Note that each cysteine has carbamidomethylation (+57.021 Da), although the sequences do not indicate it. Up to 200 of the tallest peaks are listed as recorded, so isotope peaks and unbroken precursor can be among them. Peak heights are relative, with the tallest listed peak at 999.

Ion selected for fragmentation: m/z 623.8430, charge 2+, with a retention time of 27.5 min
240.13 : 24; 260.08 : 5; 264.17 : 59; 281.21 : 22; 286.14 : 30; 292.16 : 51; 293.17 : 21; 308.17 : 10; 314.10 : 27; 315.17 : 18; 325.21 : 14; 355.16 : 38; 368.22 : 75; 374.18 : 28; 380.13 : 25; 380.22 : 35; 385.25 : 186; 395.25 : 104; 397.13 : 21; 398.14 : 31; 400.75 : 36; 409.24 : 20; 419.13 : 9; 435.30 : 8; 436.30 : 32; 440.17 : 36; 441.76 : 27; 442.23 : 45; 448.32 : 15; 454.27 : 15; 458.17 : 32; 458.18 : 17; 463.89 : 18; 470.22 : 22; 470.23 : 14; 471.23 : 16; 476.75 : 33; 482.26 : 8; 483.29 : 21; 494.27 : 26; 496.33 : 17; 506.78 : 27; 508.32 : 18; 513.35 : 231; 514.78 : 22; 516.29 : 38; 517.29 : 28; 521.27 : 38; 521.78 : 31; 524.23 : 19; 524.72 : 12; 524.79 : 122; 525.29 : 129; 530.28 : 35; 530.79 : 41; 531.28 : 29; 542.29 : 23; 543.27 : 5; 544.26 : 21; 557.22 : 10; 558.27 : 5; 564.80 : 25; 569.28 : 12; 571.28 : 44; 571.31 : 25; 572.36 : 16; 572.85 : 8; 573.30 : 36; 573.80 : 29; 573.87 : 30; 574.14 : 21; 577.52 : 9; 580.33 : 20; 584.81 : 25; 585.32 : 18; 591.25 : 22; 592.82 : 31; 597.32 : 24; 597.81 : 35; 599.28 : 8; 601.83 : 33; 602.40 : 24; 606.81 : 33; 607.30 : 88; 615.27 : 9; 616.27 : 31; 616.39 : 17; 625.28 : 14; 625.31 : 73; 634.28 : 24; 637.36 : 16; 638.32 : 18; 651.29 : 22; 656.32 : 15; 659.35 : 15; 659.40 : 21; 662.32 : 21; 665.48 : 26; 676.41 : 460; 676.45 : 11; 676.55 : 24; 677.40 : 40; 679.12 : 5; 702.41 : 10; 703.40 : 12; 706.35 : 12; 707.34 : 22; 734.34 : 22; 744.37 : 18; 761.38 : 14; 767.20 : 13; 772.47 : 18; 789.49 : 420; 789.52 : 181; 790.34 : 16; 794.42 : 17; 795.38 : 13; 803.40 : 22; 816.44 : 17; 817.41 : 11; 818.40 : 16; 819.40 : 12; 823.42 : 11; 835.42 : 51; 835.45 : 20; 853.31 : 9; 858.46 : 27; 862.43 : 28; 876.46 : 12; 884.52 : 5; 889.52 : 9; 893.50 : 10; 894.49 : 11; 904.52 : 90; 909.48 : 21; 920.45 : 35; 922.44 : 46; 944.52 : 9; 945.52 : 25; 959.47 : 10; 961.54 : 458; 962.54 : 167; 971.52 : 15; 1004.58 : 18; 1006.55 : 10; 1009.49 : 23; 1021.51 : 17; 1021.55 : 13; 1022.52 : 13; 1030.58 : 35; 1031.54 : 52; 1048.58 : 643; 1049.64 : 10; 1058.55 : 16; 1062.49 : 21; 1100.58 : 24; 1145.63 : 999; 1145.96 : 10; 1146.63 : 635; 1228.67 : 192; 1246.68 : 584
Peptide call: TPSGDLYKPLR - 99%
Modifications: none; Molecular formula: C56H91N15O17; Precursor mass error: -0.2 ppm; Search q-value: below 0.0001; Measured neutral mass: 1245.671 Da
Interpreted peaks: [(286.14, "b3"), (385.25, "y3"), (395.25, "y6++"), (440.17, "b5-H2O"), (458.18, "b5"), (496.33, "y4-NH3"), (513.35, "y4"), (524.79, "y9++"), (525.29, "y9++ isotope"), (543.27, "a6"), (564.80, "y10-NH3++"), (571.28, "b6"), (676.41, "y5"), (772.47, "y6-NH3"), (789.49, "y6"), (862.43, "b8"), (904.52, "y7"), (944.52, "y8-NH3"), (961.54, "y8"), (962.54, "y8 isotope"), (1031.54, "y9-NH3"), (1048.58, "y9"), (1145.63, "y10"), (1146.63, "y10 isotope"), (1246.68, "p")]

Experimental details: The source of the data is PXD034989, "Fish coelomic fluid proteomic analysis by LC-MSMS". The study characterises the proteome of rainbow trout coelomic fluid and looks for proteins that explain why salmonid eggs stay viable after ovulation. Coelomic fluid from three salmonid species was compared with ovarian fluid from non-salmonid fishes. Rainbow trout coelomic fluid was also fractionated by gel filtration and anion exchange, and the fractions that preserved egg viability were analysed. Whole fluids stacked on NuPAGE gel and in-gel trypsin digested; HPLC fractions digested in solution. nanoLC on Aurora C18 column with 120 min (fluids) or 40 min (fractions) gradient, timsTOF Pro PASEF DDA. Protease used: trypsin. The data come from timsTOF Pro.